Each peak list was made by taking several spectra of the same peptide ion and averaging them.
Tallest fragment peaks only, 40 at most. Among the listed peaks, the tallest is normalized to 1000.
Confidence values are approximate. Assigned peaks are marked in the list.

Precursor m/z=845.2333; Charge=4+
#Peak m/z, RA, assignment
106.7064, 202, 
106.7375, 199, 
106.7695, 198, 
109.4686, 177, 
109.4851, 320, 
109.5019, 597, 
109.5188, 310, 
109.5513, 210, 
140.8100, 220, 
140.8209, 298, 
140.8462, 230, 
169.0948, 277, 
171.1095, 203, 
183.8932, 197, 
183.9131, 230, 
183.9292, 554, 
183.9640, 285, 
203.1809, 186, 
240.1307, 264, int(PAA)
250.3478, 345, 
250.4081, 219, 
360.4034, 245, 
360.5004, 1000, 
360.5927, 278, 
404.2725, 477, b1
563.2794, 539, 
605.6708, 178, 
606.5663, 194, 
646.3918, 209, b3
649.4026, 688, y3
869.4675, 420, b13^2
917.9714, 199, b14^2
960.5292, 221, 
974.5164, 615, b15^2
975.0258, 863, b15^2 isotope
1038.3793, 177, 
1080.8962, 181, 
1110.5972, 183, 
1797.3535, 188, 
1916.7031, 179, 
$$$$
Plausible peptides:
1. (+304.21)-VLEFISDFGRPTAPLPAAIVAC(+57.02)VPTK(+304.21) [low]

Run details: The sample was taken from Arabidopsis thaliana. Fragmentation used: HCD.